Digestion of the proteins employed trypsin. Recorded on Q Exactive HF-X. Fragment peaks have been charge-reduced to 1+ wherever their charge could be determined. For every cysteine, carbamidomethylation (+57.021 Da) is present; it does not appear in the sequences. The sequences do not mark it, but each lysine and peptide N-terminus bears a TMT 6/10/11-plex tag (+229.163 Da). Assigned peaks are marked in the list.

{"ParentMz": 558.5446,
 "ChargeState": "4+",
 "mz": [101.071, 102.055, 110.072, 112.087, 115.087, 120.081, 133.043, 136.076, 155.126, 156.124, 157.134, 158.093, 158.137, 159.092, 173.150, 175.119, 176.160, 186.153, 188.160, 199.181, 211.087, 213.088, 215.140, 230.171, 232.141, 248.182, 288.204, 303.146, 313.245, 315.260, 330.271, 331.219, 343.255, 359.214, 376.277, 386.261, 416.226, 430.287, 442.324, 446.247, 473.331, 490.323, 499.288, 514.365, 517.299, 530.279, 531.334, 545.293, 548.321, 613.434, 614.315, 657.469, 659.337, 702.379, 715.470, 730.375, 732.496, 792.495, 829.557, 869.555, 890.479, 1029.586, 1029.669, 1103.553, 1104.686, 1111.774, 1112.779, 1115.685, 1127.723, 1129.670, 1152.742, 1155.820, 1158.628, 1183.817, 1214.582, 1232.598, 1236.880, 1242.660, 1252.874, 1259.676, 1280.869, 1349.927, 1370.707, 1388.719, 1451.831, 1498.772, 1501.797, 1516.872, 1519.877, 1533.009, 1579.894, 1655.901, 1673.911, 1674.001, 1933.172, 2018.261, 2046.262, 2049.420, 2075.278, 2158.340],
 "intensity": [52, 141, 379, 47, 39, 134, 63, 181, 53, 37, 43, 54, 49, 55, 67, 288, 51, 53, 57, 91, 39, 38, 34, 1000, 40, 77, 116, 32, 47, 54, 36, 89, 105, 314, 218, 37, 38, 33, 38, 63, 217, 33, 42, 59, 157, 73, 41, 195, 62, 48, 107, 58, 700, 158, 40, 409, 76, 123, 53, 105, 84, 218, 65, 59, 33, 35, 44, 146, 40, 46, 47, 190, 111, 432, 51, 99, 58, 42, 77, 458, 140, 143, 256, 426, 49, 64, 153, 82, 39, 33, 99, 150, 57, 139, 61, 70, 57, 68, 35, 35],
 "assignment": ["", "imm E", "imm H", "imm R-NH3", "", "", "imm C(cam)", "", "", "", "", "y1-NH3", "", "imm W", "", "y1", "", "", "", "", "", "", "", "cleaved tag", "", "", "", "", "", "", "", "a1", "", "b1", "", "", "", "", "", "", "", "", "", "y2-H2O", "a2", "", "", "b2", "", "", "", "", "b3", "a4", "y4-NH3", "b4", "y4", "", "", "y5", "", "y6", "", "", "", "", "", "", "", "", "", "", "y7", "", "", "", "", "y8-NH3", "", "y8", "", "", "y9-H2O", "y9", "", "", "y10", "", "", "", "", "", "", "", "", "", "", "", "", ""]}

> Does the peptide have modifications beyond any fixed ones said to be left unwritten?
None to report.

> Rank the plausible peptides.
  EWNALETECHSLKR	confident, 99%

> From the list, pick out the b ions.
b1, b2, b3 and b4.